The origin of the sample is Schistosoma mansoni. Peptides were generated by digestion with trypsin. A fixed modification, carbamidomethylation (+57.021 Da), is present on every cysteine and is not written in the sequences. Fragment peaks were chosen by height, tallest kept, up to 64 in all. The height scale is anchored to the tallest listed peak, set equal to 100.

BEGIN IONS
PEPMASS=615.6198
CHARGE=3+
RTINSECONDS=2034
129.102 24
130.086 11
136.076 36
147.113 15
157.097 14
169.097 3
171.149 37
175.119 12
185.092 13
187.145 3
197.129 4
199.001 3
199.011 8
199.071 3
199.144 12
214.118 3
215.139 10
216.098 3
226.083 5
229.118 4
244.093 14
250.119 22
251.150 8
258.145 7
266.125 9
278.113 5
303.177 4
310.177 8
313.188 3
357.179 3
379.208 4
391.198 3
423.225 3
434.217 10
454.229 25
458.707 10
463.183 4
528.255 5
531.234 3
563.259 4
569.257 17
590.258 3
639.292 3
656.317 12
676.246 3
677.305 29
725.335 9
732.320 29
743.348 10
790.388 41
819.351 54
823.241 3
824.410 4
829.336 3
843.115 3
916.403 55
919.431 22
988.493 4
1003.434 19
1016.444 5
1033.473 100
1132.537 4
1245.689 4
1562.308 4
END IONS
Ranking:
* NYIHQSVSPSYDGSYK, very high
Modifications: none
Formula: C82H117N21O28
Theoretical neutral mass: 1843.8377 Da
Precursor mass error: -0.1 ppm
Matched intensity: 53%
Organism: Schistosoma mansoni
Residues the ladder does not order: N1-Y2, G13-S14
Peak identities: 147.11 y1, 310.18 y2, 454.23 y4, 569.26 y5, 732.32 y6, 819.35 y7, 916.40 y8, 458.71 y8 2+, 1003.43 y9, 278.11 b2, 391.20 b3, 528.26 b4, 656.32 b5, 743.35 b6, 129.10 y1-H2O, 130.09 y1-NH3, 639.29 b5-NH3, 725.34 b6-H2O, 824.41 b7-H2O, 250.12 a2, 157.10 internal-SP-CO, 185.09 internal-SP, 216.10 internal-QS, 251.15 internal-IH, 266.13 internal-HQ, 379.21 internal-IHQ, 463.18 internal-PSYD, 136.08 imm Y
Another precursor seems to contribute: VVNELNEMQR (2+), giving 175.12 y1, 199.14 b2, 303.18 y2, 313.19 b3, 434.22 y3, 563.26 y4, 677.31 y5, 790.39 y6, 919.43 y7, 1033.47 y8, 1132.54 y9